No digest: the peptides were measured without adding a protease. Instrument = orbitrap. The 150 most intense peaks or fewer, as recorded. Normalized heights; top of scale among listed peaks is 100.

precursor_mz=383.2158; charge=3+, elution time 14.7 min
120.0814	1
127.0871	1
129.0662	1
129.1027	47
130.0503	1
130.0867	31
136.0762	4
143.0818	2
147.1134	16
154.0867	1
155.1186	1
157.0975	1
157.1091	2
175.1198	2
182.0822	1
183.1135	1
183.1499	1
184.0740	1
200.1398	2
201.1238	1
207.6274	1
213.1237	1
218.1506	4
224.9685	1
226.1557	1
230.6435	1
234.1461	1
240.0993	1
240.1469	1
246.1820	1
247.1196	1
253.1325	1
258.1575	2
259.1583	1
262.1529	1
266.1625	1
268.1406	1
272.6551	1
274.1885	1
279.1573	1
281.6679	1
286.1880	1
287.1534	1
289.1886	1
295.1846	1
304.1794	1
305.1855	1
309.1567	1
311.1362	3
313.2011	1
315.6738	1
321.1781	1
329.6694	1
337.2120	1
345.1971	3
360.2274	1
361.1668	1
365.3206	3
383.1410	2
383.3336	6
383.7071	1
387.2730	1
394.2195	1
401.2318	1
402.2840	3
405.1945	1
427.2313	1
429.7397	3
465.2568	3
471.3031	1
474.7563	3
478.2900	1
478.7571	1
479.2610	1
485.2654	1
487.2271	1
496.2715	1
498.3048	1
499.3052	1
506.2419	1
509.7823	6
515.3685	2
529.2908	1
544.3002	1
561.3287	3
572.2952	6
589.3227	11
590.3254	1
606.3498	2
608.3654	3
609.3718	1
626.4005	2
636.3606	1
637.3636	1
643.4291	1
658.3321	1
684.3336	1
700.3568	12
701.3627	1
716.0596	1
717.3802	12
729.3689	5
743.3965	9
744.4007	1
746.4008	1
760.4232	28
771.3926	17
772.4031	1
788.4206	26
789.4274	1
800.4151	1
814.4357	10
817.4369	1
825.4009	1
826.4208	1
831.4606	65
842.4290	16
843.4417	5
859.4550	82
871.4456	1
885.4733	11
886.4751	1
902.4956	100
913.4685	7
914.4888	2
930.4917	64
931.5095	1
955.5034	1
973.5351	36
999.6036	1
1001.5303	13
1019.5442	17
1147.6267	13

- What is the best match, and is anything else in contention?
  - RFREQAAAAK [very strong]

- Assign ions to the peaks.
  902.4956 -> a8; 859.4550 -> b7; 831.4606 -> a7; 930.4917 -> b8; 129.1027 -> y1-H2O; 973.5351 -> a9; 130.0867 -> y1-NH3; 760.4232 -> a6; 788.4206 -> b6; 771.3926 -> b6-NH3; 147.1134 -> y1; 842.4290 -> b7-NH3; 1001.5303 -> b9; 700.3568 -> b5-NH3; 717.3802 -> b5; 589.3227 -> b4; 913.4685 -> b8-NH3; 572.2952 -> b4-NH3; 218.1506 -> y2; 561.3287 -> a4; 143.0818 -> internal AA; 200.1398 -> y2-H2O; 201.1238 -> y2-NH3; 120.0814 -> immonium F; 360.2274 -> y4; 230.6435 -> b3²⁺; 289.1886 -> y3; 496.2715 -> y9²⁺; 772.4031 -> b6-NH3 M+1; 304.1794 -> b2; 287.1534 -> b2-NH3; 789.4274 -> b6 M+1; 590.3254 -> b4 M+1; 701.3627 -> b5-NH3 M+1; 305.1855 -> b2 M+1

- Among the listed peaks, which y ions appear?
  y1, y2, y3, y4 and y9.

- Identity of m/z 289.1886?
  At m/z 289.1886 the ion is y3, which denotes the last 3 residues (AAK), charge 1+.